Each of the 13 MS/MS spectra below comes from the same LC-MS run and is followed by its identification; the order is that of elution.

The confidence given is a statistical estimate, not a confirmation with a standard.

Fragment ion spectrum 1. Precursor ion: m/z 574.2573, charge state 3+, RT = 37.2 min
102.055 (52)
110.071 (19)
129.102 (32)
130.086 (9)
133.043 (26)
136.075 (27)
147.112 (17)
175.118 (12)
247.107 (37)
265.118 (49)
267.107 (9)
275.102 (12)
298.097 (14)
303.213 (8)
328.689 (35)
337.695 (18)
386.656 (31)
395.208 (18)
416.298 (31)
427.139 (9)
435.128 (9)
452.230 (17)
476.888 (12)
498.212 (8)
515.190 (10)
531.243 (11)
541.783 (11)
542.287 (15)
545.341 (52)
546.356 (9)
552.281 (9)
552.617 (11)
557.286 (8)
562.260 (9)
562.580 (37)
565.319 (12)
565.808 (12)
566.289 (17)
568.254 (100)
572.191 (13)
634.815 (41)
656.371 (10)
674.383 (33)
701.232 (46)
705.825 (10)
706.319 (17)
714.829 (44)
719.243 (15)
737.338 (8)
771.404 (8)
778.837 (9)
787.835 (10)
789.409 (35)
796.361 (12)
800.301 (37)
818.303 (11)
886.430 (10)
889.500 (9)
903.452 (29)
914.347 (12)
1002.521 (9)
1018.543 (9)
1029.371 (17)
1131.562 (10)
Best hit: EYC[Carbamidomethyl]HEVNDEELRK (prob. 99%)
Calculated mass: 1719.7522 Da
Backbone bonds with an ion: 12 of 12
Neutral mass: 1719.750 Da
Annotated peaks:
- a1, 102.055
- Imm-H, 110.071
- y1-H2O, 129.102
- y1-NH3, 130.086
- Imm-C(cam), 133.043
- Imm-Y, 136.075
- y1, 147.112
- a2, 265.118
- int HE, 267.107
- b2-H2O, 275.102
- int C[Carbamidomethyl]H, 298.097
- y2, 303.213
- y5-H2O²⁺, 328.689
- y5²⁺, 337.695
- y6²⁺, 395.208
- y3, 416.298
- int C[Carbamidomethyl]HE, 427.139
- b3-H2O, 435.128
- y7²⁺, 452.230
- y11³⁺, 476.888
- b8-H2O²⁺, 515.190
- y12³⁺, 531.243
- y4, 545.341
- y9-H2O²⁺, 557.286
- y9²⁺, 566.289
- prec-H2O³⁺, 568.254
- b4-H2O, 572.191
- y10²⁺, 634.815
- y5-H2O, 656.371
- y5, 674.383
- b5-H2O, 701.232
- y11-H2O²⁺, 705.825
- y11-NH3²⁺, 706.319
- y11²⁺, 714.829
- b5, 719.243
- y6-H2O, 771.404
- b12²⁺, 787.835
- y6, 789.409
- y12²⁺, 796.361
- b6-H2O, 800.301
- y7-NH3, 886.430
- y7, 903.452
- b7-H2O, 914.347
- y8, 1002.521
- b8-H2O, 1029.371
- y9, 1131.562

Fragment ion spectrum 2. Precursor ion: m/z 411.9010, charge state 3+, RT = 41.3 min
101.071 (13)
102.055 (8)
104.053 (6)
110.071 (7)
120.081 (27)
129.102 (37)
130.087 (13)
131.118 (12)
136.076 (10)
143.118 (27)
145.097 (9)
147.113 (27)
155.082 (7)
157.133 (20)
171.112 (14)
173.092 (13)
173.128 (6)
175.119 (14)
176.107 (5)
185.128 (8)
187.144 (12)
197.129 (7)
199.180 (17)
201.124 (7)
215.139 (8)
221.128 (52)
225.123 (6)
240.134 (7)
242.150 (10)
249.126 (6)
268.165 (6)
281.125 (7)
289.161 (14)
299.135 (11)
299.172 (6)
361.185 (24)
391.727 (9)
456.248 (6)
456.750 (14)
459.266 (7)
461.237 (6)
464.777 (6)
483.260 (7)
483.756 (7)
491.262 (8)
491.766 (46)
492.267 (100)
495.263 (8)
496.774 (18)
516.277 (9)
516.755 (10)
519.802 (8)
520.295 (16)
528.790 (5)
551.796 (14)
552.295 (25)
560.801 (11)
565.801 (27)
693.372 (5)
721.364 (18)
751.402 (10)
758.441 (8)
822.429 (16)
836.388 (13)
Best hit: IQGLASM[Oxidation]KLEK (prob. 98%)
Calculated mass: 1232.6799 Da
Backbone bonds with an ion: 6 of 10
Neutral mass: 1232.681 Da
Annotated peaks:
- Imm-Q, 101.071
- Imm-E, 102.055
- Imm-M, 104.053
- y1-H2O, 129.102
- y1-NH3, 130.087
- y1, 147.113
- b2-NH3, 225.123
- b2, 242.150
- b3, 299.172
- y8-H2O²⁺, 459.266
- y9-CH4SO²⁺, 464.777
- y9²⁺, 496.774
- y10-H2O²⁺, 551.796
- y10-NH3²⁺, 552.295
- y10²⁺, 560.801
- y6, 751.402
- y7-CH4SO, 758.441
- y7, 822.429

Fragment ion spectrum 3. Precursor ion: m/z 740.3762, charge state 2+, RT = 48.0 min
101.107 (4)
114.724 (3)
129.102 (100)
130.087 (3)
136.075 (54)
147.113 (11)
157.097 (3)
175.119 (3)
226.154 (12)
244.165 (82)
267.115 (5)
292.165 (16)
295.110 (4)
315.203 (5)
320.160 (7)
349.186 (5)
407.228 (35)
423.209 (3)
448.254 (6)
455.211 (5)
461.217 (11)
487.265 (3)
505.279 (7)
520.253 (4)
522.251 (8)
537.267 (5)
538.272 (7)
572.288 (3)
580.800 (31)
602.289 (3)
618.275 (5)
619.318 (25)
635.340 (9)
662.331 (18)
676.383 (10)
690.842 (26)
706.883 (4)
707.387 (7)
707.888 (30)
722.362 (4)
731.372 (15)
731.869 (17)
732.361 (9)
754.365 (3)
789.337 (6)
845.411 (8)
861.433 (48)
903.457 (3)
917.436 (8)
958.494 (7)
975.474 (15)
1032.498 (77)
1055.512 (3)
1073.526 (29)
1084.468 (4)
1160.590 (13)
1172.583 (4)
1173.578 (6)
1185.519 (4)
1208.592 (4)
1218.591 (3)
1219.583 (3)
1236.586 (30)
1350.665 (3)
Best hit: VGYKGNPELDYPK (prob. 99%)
Calculated mass: 1478.7405 Da
Backbone bonds with an ion: 11 of 12
Neutral mass: 1478.738 Da
Annotated peaks:
- Imm-K, 101.107
- a2, 129.102
- y1-NH3, 130.087
- Imm-Y, 136.075
- y1, 147.113
- b2, 157.097
- y2-H2O, 226.154
- y2, 244.165
- a3, 292.165
- b3, 320.160
- int GYK, 349.186
- y3, 407.228
- b8²⁺, 423.209
- b4, 448.254
- int PELD, 455.211
- b5-H2O, 487.265
- b5, 505.279
- y4, 522.251
- b10²⁺, 537.267
- y10-NH3²⁺, 572.288
- y10²⁺, 580.800
- b6-NH3, 602.289
- int PELDY, 618.275
- b6, 619.318
- y5, 635.340
- y11²⁺, 662.331
- y12²⁺, 690.842
- prec-H2O²⁺, 731.372
- prec-NH3²⁺, 731.869
- b8, 845.411
- y7, 861.433
- b9, 958.494
- y8, 975.474
- y9, 1032.498
- b10-H2O, 1055.512
- b10, 1073.526
- y10, 1160.590
- a11, 1208.592
- b11, 1236.586

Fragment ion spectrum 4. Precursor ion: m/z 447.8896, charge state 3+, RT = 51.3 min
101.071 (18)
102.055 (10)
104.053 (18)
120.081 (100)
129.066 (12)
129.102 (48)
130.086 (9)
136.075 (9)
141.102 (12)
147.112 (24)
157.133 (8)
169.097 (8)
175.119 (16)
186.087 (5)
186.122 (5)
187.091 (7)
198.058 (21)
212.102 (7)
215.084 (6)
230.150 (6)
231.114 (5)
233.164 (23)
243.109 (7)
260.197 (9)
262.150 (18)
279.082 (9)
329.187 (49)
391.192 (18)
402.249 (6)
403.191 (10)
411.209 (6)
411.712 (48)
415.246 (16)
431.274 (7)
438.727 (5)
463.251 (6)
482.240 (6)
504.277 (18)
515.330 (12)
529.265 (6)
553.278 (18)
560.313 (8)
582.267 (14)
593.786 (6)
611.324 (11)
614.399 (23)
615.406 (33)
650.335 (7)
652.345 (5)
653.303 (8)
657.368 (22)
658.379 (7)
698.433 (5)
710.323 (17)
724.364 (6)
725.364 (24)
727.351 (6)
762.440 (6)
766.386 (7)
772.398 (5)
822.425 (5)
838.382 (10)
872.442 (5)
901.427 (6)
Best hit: YRFDAGQLESR (prob. 99%)
Calculated mass: 1340.6473 Da
Backbone bonds with an ion: 7 of 10
Neutral mass: 1340.647 Da
Annotated peaks:
- Imm-Q, 101.071
- Imm-E, 102.055
- Imm-F, 120.081
- Imm-Y, 136.075
- y1, 175.119
- y2, 262.150
- y3, 391.192
- y4, 504.277
- b4, 582.267
- b5, 653.303
- b6, 710.323
- b7, 838.382
Likely also present: GANVAGFMK (2+, m/z 447.73): b2 129.066, y1 147.112, b3 243.109, y4 482.240, y5 553.278, y6 652.345, y7 766.386

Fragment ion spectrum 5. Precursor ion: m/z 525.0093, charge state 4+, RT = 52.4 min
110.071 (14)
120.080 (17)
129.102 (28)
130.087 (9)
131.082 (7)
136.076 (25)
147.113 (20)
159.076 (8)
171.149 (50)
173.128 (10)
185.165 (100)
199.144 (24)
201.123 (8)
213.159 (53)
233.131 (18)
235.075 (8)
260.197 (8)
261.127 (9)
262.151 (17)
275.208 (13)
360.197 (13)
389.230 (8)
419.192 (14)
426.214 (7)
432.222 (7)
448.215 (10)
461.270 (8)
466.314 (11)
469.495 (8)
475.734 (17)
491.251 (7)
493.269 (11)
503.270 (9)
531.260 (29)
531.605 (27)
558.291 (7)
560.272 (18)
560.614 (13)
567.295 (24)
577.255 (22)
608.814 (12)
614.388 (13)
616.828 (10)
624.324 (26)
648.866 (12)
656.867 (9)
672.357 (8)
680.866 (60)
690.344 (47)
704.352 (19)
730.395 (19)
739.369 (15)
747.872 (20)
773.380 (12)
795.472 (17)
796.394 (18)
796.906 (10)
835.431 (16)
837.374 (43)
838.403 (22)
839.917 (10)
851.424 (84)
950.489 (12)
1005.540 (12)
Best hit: ASM[Oxidation]ISPDFVGHTVAVHNGNK (prob. 90%)
Calculated mass: 2096.0109 Da
Backbone bonds with an ion: 9 of 19
Neutral mass: 2096.008 Da
Annotated peaks:
- Imm-H, 110.071
- Imm-F, 120.080
- y1-H2O, 129.102
- y1-NH3, 130.087
- y2²⁺, 131.082
- y1, 147.113
- b2, 159.076
- b4, 419.192
- y4, 432.222
- y15³⁺, 531.260
- y11-H2O²⁺, 558.291
- y16³⁺, 560.272
- y11²⁺, 567.295
- y12²⁺, 616.828
- y14-NH3²⁺, 739.369
- y14²⁺, 747.872
- y15²⁺, 796.394
- y16²⁺, 839.917
Likely also present: IVINQGLGM[Oxidation]AVADKK (3+, m/z 524.96): b2 213.159, y2 275.208, y4 461.270, b8 795.472, y8 835.431, y10 1005.540

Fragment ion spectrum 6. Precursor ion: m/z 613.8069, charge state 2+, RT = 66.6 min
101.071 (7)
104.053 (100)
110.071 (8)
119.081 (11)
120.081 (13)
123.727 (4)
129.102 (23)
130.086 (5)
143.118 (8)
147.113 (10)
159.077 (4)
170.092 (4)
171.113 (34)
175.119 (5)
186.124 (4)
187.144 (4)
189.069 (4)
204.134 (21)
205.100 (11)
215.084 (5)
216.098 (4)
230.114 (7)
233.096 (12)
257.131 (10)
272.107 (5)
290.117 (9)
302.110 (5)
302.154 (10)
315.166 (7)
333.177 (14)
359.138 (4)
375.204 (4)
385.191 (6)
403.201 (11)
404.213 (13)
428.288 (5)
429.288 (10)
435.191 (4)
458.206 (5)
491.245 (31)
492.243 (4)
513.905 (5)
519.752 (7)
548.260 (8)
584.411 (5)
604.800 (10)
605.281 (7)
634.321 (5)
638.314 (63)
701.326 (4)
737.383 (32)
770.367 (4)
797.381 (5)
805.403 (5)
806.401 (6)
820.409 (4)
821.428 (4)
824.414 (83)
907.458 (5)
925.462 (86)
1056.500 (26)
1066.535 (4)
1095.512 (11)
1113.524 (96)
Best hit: IGMTSVFSAEGK (prob. 99%)
Calculated mass: 1225.6013 Da
Backbone bonds with an ion: 11 of 11
Neutral mass: 1225.599 Da
Annotated peaks:
- Imm-M, 104.053
- Imm-F, 120.081
- y1-H2O, 129.102
- y1-NH3, 130.086
- a2, 143.118
- y1, 147.113
- int SA, 159.077
- b2, 171.113
- y2-H2O, 186.124
- int GM, 189.069
- y2, 204.134
- int MT-CO, 205.100
- int MT-H2O, 215.084
- int MT, 233.096
- int GMT-H2O, 272.107
- int GMT, 290.117
- b3, 302.154
- y3-H2O, 315.166
- y3, 333.177
- a4, 375.204
- b4-H2O, 385.191
- b4, 403.201
- y4, 404.213
- int FSAE, 435.191
- y5, 491.245
- y10-H2O²⁺, 519.752
- y11-H2O²⁺, 548.260
- prec-H2O²⁺, 604.800
- y6, 638.314
- y7, 737.383
- y8-H2O, 806.401
- y8, 824.414
- y9-H2O, 907.458
- y9, 925.462
- y10, 1056.500
- y11-H2O, 1095.512
- y11, 1113.524

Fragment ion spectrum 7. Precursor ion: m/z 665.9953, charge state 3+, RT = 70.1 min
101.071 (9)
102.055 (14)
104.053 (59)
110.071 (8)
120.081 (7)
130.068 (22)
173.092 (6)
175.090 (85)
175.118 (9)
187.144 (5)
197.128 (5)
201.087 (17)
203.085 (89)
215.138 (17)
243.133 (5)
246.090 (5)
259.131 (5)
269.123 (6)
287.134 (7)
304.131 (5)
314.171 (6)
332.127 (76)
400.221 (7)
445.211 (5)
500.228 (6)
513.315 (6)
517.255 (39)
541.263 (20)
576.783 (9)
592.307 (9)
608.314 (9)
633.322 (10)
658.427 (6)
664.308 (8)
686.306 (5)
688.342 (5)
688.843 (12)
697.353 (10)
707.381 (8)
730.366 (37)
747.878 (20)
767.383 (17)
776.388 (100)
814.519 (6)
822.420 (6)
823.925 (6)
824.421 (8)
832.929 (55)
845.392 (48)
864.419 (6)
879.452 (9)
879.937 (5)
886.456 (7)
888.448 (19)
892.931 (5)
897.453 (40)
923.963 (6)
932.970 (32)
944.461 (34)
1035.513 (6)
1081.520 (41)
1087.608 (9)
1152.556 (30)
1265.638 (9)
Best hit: MAELGTQLAHVDGGVPNMR (prob. 99%)
Calculated mass: 1994.9666 Da
Backbone bonds with an ion: 14 of 18
Neutral mass: 1994.964 Da
Annotated peaks:
- Imm-Q, 101.071
- Imm-E, 102.055
- Imm-M, 104.053
- Imm-H, 110.071
- int AE-CO, 173.092
- a2, 175.090
- y1, 175.118
- int VP, 197.128
- int AE, 201.087
- b2, 203.085
- int EL-CO, 215.138
- int EL, 243.133
- int NM, 246.090
- y4²⁺, 259.131
- int GTQ-H2O, 269.123
- int GTQ, 287.134
- a3, 304.131
- int AEL, 314.171
- b3, 332.127
- int LGTQ, 400.221
- b4, 445.211
- y4-NH3, 500.228
- y4, 517.255
- y10²⁺, 541.263
- y11²⁺, 576.783
- y12²⁺, 633.322
- y13-H2O²⁺, 688.342
- y13-NH3²⁺, 688.843
- y13²⁺, 697.353
- y7, 730.366
- y14²⁺, 747.878
- y15-H2O²⁺, 767.383
- y15²⁺, 776.388
- y16-H2O²⁺, 823.925
- y16-NH3²⁺, 824.421
- y16²⁺, 832.929
- y8, 845.392
- y17-H2O²⁺, 888.448
- y17²⁺, 897.453
- y18-H2O²⁺, 923.963
- y18²⁺, 932.970
- y9, 944.461
- y10, 1081.520
- y11, 1152.556
- y12, 1265.638

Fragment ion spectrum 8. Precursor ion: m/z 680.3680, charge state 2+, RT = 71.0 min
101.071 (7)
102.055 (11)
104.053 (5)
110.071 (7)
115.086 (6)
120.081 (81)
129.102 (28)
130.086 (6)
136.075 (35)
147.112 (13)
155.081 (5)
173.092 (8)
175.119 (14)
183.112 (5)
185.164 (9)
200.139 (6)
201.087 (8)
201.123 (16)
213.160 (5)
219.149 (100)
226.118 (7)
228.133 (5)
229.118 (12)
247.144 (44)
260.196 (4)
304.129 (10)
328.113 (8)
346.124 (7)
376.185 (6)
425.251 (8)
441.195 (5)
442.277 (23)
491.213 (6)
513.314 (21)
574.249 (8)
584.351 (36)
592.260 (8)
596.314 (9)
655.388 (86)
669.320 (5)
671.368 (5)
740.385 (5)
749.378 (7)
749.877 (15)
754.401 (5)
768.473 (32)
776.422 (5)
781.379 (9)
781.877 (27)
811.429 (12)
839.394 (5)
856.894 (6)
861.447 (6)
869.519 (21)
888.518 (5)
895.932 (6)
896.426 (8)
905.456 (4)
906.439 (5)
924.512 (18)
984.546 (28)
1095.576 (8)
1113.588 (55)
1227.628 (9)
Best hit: FVEDTIAAAPGLR (prob. 99%)
Calculated mass: 1358.7194 Da
Backbone bonds with an ion: 9 of 12
Neutral mass: 1358.721 Da
Annotated peaks:
- Imm-E, 102.055
- Imm-F, 120.081
- int PG, 155.081
- y1, 175.119
- int VE-CO, 201.123
- a2, 219.149
- int APG, 226.118
- int VE, 229.118
- b2, 247.144
- int EDT-H2O, 328.113
- int EDT, 346.124
- b3, 376.185
- y4-NH3, 425.251
- y4, 442.277
- b4, 491.213
- y5, 513.314
- b5-H2O, 574.249
- y6, 584.351
- b5, 592.260
- y7, 655.388
- y8, 768.473
- y9, 869.519
- y10, 984.546
- y11-H2O, 1095.576
- y11, 1113.588

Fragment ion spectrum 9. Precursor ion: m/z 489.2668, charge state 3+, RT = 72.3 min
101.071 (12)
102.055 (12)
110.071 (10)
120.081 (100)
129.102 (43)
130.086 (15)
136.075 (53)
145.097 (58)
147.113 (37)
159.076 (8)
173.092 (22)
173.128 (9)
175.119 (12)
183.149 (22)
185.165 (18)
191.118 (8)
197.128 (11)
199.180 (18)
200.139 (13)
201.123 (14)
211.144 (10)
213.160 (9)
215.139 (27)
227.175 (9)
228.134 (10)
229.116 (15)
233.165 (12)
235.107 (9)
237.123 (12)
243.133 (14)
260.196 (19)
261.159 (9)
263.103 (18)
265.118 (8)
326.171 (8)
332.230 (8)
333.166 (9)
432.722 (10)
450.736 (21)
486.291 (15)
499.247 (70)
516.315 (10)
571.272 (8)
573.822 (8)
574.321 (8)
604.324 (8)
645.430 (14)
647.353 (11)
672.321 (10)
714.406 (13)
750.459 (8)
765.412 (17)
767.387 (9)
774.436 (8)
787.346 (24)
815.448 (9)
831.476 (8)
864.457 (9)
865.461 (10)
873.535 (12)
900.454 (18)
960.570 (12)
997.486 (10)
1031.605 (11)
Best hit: ELIIPLDTHVC[Carbamidomethyl]R (prob. 99%)
Calculated mass: 1464.7759 Da
Backbone bonds with an ion: 6 of 11
Neutral mass: 1464.779 Da
Annotated peaks:
- a1, 102.055
- Imm-H, 110.071
- y1, 175.119
- a2, 215.139
- b2, 243.133
- y8²⁺, 499.247
- y4, 571.272
- y5, 672.321
- y6, 787.346
- y8, 997.486

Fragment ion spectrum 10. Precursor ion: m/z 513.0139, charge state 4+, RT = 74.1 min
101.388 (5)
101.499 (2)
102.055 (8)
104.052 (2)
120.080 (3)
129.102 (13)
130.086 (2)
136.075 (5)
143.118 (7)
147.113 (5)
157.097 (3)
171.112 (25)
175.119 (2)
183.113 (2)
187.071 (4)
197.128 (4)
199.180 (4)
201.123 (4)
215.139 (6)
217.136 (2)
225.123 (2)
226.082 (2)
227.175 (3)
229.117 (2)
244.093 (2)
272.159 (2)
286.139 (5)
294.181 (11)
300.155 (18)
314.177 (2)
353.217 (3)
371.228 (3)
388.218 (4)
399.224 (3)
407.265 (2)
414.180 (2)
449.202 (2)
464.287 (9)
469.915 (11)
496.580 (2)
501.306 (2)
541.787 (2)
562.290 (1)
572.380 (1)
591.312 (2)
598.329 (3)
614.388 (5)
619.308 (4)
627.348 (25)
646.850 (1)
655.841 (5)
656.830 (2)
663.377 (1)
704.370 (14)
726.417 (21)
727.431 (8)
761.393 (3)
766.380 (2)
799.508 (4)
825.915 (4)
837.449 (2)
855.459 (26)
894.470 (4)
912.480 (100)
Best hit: ELGVENPDIDRLADSLHR (prob. 90%)
Calculated mass: 2048.0287 Da
Backbone bonds with an ion: 8 of 17
Neutral mass: 2048.026 Da
Annotated peaks:
- a1, 102.055
- y1, 175.119
- a2, 215.139
- b2-H2O, 225.123
- a3, 272.159
- b3, 300.155
- a4, 371.228
- b4, 399.224
- y12³⁺, 469.915
- y9²⁺, 541.787
- y10²⁺, 598.329
- y11²⁺, 655.841
- y12²⁺, 704.370
- y13²⁺, 761.393
- y14²⁺, 825.915
Likely also present: IGEVYGIFK (2+, m/z 513.29): y1 147.113, b2 171.112, y2 294.181, y3 407.265, y4 464.287, b5 562.290, b6 619.308, y5 627.348, y6 726.417, y7 855.459, y8 912.480

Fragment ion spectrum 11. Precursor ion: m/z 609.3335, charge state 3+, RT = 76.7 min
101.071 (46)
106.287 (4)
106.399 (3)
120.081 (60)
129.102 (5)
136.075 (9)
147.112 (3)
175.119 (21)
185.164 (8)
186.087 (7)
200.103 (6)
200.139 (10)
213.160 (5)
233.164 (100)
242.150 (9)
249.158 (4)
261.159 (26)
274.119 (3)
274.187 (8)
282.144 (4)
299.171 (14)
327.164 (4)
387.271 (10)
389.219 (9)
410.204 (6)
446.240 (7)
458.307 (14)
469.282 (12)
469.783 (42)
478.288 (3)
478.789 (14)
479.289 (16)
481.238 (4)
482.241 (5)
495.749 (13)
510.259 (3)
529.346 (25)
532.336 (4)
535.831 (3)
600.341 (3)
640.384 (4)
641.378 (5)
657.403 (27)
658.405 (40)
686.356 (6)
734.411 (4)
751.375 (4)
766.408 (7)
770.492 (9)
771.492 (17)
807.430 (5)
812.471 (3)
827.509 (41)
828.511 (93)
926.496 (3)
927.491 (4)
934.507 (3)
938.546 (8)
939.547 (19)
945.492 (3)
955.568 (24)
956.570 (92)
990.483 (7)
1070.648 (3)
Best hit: VLLEAEMLDLKANPNR (prob. 90%)
Calculated mass: 1824.9768 Da
Backbone bonds with an ion: 5 of 15
Neutral mass: 1824.979 Da
Annotated peaks:
- y1, 175.119
- a2, 185.164
- b2, 213.160
- y12²⁺, 686.356
- y7, 812.471
- y8, 927.491
Likely also present: FIQGLQAALVR (2+, m/z 608.36): b2 261.159, y2 274.187, y3 387.271, b3 389.219, b4 446.240, y4 458.307, y5 529.346, y6 657.403, y7 770.492, y8 827.509, y9 955.568

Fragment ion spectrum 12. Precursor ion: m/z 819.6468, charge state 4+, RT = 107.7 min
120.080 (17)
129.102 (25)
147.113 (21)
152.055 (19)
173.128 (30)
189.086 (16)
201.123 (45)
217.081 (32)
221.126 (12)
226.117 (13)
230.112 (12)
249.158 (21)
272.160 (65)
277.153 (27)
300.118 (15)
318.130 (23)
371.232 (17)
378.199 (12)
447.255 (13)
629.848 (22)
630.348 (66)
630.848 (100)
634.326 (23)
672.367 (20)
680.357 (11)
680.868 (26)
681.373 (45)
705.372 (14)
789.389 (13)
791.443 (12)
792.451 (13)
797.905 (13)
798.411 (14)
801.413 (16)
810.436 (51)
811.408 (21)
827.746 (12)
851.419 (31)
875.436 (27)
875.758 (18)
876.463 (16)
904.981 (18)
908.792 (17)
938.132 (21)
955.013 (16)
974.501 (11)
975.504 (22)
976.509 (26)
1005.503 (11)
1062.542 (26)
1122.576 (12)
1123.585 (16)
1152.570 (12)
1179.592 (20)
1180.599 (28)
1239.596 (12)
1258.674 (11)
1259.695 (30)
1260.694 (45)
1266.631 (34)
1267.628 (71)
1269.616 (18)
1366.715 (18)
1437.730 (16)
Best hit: SETFSTAADNQSEVTIHVLQGERPM[Oxidation]AAQNK (prob. 90%)
Calculated mass: 3274.5524 Da
Backbone bonds with an ion: 10 of 29
Neutral mass: 3274.558 Da
Annotated peaks:
- Imm-F, 120.080
- y1-H2O, 129.102
- y1, 147.113
- a2, 189.086
- b2, 217.081
- b3-H2O, 300.118
- b3, 318.130
- y21³⁺, 789.389
- y14²⁺, 797.905
- y14²⁺ M+1, 798.411
- y22³⁺, 827.746
- y23³⁺, 851.419
- y16²⁺, 904.981
- y25³⁺, 908.792
- y19²⁺, 1062.542
- y23-H2O²⁺, 1267.628

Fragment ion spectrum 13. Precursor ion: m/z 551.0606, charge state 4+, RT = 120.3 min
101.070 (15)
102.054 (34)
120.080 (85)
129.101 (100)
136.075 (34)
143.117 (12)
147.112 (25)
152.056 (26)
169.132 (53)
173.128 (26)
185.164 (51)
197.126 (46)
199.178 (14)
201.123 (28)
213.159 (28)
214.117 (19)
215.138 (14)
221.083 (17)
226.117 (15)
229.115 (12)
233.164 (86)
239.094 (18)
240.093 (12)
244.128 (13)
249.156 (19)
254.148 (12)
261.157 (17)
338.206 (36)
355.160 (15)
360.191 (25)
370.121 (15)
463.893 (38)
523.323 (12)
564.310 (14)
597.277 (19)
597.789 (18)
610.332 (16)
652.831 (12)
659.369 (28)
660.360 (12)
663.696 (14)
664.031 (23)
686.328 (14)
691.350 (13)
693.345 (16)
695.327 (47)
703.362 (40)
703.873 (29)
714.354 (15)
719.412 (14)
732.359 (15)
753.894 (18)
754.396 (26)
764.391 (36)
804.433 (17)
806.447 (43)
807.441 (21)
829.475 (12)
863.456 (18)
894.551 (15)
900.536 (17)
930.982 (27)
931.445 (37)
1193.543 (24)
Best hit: LVKPGVTTGELDKVAEEFIR (prob. 99%)
Calculated mass: 2200.2103 Da
Backbone bonds with an ion: 9 of 19
Neutral mass: 2200.213 Da
Annotated peaks:
- Imm-E, 102.054
- Imm-F, 120.080
- a2, 185.164
- b2, 213.159
- int PGV, 254.148
- y4, 564.310
- y10²⁺, 610.332
- y18³⁺, 663.696
- y18³⁺ M+1, 664.031
- y5, 693.345
- y12²⁺, 703.362
- b14²⁺, 719.412
- y13²⁺, 753.894
- y13²⁺ M+1, 754.396
- y6, 764.391
- y7, 863.456
- y17²⁺, 930.982

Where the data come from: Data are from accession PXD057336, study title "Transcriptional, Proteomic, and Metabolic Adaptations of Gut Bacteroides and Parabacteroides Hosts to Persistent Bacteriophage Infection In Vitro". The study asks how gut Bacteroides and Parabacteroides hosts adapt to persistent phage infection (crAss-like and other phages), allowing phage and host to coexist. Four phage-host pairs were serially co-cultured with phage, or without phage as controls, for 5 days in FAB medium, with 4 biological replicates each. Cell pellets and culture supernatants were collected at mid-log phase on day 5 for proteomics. The enzyme used for digestion was trypsin. Instrument = Orbitrap Exploris 480; fragmentation = HCD.